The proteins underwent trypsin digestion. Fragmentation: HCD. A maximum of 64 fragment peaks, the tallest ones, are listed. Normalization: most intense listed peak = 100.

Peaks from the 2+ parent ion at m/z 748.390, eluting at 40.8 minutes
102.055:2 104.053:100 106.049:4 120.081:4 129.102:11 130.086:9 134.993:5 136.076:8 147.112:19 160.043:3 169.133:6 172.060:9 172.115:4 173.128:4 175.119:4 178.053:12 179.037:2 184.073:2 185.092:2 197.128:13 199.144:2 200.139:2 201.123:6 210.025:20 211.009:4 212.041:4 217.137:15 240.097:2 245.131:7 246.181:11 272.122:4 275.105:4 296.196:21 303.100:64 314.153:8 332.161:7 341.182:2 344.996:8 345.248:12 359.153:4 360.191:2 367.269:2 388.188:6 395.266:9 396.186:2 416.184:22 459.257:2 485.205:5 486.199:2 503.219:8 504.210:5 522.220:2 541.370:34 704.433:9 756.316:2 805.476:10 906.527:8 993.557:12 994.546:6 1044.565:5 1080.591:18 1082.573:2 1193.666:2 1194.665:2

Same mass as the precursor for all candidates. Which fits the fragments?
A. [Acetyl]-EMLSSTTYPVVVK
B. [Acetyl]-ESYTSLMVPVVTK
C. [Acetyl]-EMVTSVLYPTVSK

Final answer: A, [Acetyl]-EMLSSTTYPVVVK. Match counts for b and y ions: 14 for A, 2 for B and 7 for C.

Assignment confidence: near certain
Assignments: {"147.112": "y1", "246.181": "y2", "345.248": "y3", "541.370": "y5", "704.433": "y6", "805.476": "y7", "906.527": "y8", "993.557": "y9", "1080.591": "y10", "1193.666": "y11", "172.060": "b1", "303.100": "b2", "416.184": "b3", "503.219": "b4", "129.102": "y1-H2O", "130.086": "y1-NH3", "485.205": "b4-H2O", "275.105": "a2", "388.188": "a3", "169.133": "int(PV-CO)", "173.128": "int(LS-CO)", "197.128": "int(PV)", "199.144": "int(VV)", "201.123": "int(LS)", "217.137": "int(ML-CO)", "245.131": "int(ML)", "296.196": "int(PVV)", "314.153": "int(MLS-H2O)", "332.161": "int(MLS)", "360.191": "int(YPV)", "395.266": "int(PVVV)", "459.257": "int(YPVV)", "102.055": "imm E", "104.053": "imm M", "136.076": "imm Y", "1194.665": "y11 isotope"}